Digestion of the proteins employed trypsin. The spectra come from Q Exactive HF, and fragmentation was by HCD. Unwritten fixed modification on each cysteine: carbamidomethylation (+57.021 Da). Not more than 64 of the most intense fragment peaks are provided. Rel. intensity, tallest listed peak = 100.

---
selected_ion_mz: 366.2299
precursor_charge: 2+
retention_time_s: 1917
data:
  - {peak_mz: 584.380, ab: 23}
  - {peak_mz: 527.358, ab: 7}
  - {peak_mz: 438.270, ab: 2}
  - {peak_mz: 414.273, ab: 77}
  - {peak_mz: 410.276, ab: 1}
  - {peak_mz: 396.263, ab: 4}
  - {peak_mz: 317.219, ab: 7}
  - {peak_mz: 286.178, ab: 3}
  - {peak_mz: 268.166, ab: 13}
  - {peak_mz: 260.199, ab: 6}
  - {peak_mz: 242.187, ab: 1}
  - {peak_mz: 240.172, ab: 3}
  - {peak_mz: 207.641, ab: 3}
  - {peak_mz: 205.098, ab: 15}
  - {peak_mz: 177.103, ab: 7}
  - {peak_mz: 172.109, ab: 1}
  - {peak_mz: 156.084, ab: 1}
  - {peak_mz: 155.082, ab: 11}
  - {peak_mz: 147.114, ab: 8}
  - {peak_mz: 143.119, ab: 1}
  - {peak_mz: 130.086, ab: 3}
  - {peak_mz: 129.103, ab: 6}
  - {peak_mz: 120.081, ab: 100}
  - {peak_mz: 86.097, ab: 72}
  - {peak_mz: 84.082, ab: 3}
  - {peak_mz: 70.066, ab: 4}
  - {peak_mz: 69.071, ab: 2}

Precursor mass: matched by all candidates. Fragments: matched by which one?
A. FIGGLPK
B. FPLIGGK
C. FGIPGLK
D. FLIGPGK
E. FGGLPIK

Answer C: FGIPGLK. Counting the matched b and y ions gives 4 for A, 2 for B, 8 for C, 2 for D and 5 for E.

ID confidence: very strong, 99%
Fragment matches: Imm-P = 70.066; Imm-K-17 = 84.082; Imm-L/I = 86.097; Imm-F = 120.081; y_1-18 = 129.103; y_1-17 = 130.086; y_1 = 147.114; int. PG = 155.082; int. PG M+1 = 156.084; a_2 = 177.103; b_2 = 205.098; y_4(2+) = 207.641; y_2-18 = 242.187; y_2 = 260.199; int. GIP = 268.166; y_3 = 317.219; y_4-18 = 396.263; y_4 = 414.273; y_5 = 527.358; y_6 = 584.380